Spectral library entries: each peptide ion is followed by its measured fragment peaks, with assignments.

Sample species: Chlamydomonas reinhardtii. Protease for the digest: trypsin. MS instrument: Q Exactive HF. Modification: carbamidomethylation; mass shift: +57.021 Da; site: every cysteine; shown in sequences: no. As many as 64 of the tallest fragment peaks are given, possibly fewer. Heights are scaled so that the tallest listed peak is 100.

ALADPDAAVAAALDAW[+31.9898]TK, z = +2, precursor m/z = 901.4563
(1431.711 83) y14
(1334.659 16) y13
(1219.633 20) y12
(1166.564 11)
(1148.595 43) y11
(1077.559 61) y10
(978.491 100) y9
(960.474 6) y9-H2O
(907.453 49) y8
(895.451 6) b10
(884.428 4)
(836.416 36) y7
(824.408 3) b9
(813.389 4)
(794.830 2)
(782.365 5)
(780.418 3)
(765.380 24) y6
(753.381 2)
(731.334 2)
(725.345 7) b8
(711.331 7)
(671.312 2)
(667.342 6)
(654.308 6) b7
(652.294 24) y5
(640.291 9)
(636.304 2) b7-H2O
(609.294 2)
(596.307 7)
(583.273 4) b6
(569.257 6)
(565.267 2) b6-H2O
(541.222 8)
(537.268 23) y4
(525.269 8) internal-PDAAVA
(513.267 3)
(507.254 2)
(497.255 3)
(485.312 5)
(470.188 10)
(468.248 2) b5
(466.230 8) y3
(454.231 10) internal-PDAAV
(449.203 8) y3-NH3
(442.234 3)
(426.235 5)
(399.151 5) internal-ADPD
(397.210 2) internal-LADP
(384.228 2)
(371.194 7) b4
(355.161 18) internal-PDAA
(328.114 4) internal-DPD
(327.167 3)
(313.188 2) internal-AAVA
(300.156 5) internal-LAD
(284.125 12) internal-ADP
(256.166 4) b3
(248.161 2) y2
(242.151 2) internal-AAV
(213.087 5) internal-DP
(210.026 2)
(185.129 11) b2
(157.134 8) a2
Assignment confidence: probable

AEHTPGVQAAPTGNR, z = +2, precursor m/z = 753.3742
(1305.656 14) y13
(1168.611 24) y12
(1067.560 100) y11
(1050.546 3) y11-NH3
(970.504 4) y10
(963.979 4)
(908.457 23)
(899.446 13)
(890.958 2)
(860.431 3)
(814.413 4) y8
(749.355 10)
(745.353 2)
(731.343 4)
(724.329 1)
(721.355 2)
(705.342 1)
(686.359 6) y7
(648.307 4)
(644.331 2) y13-H2O(2+)
(620.309 2)
(615.323 4) y6
(581.264 1)
(544.286 13) y5
(534.284 2) y11(2+)
(511.248 4)
(442.207 1)
(382.210 1) internal-PGVQ
(314.145 3)
(311.171 2)
(297.120 1)
(257.124 3)
(240.097 1)
(239.114 2) internal-HT
(210.025 4)
(186.088 2)
Assignment confidence: confident

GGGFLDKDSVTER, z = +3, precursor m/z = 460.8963
(949.459 46) y8
(878.425 16)
(834.431 32) y7
(741.371 51)
(706.335 100) y6
(591.310 55) y5
(588.406 6)
(581.333 7)
(554.271 38)
(531.775 17) y9(2+)
(510.757 10)
(504.278 16) y4
(489.340 5)
(475.236 43) y8(2+)
(450.746 8)
(446.299 10)
(439.716 21)
(429.089 19)
(424.932 6)
(417.722 12) y7(2+)
(405.209 50) y3
(361.182 3)
(359.028 67)
(330.181 3)
(304.162 5) y2
(291.144 5)
(275.210 5)
(274.118 2)
(272.172 2)
(270.108 2)
(261.971 1)
(246.182 4)
(244.130 5) y4-NH3(2+)
(242.113 1)
(233.165 4)
(226.119 5)
(215.139 2)
(210.025 14)
(209.129 2)
(205.098 3) internal-GF
(201.124 6) internal-VT
(199.072 2)
(197.129 1)
(183.113 2) internal-VT-H2O
(181.061 2)
(178.053 3)
(177.102 9) internal-GF-CO
(175.119 15) y1
(173.128 2) internal-VT-CO
(172.072 3) b3
(167.055 4)
(155.082 1)
(148.087 1)
(147.113 7)
(136.076 4)
(130.087 4)
(129.102 14)
(129.066 1)
(127.051 2)
(125.072 1)
(120.081 19) imm F
(115.051 3) b2
(110.072 4)
(102.055 2) imm E
Assignment confidence: confident